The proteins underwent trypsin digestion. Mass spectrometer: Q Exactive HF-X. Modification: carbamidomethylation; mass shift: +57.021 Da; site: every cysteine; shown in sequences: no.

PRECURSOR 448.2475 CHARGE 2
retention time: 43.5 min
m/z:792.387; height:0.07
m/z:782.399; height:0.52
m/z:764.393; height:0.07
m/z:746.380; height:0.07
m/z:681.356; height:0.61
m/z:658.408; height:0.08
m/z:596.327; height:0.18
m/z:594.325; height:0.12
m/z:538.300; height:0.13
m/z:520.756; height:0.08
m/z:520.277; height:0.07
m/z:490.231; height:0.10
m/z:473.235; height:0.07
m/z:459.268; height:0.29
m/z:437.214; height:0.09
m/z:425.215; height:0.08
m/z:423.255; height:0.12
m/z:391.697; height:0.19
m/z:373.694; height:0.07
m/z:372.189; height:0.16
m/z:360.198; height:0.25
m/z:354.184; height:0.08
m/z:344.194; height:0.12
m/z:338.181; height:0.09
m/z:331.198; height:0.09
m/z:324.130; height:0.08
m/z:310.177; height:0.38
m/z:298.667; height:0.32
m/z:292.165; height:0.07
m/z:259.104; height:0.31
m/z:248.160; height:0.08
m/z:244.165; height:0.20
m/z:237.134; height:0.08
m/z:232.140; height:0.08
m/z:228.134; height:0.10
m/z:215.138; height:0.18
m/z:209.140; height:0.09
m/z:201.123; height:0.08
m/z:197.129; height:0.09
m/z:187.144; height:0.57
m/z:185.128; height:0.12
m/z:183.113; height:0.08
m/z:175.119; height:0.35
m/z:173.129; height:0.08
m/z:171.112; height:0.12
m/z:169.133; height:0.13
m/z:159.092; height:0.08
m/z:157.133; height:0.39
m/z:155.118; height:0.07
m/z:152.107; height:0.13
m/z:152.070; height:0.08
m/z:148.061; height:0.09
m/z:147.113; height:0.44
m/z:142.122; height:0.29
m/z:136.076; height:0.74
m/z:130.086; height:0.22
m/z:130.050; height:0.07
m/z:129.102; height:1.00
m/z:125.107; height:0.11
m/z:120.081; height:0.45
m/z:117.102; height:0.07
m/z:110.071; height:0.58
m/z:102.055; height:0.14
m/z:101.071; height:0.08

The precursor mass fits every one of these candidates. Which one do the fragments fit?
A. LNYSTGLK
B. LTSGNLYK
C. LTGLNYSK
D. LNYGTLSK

LTSGNLYK (B).

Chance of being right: 99%
Fragment matches:
* 129.102 = y1-H2O
* 130.086 = y1-NH3
* 136.076 = imm. Y
* 147.113 = y1
* 187.144 = a2
* 197.129 = b2-H2O
* 215.138 = b2
* 259.104 = internal-SGN
* 292.165 = y2-H2O
* 310.177 = y2
* 372.189 = internal-SGNL
* 423.255 = y3
* 473.235 = b5
* 520.277 = y4-NH3
* 594.325 = y5
* 681.356 = y6
* 764.393 = y7-H2O
* 782.399 = y7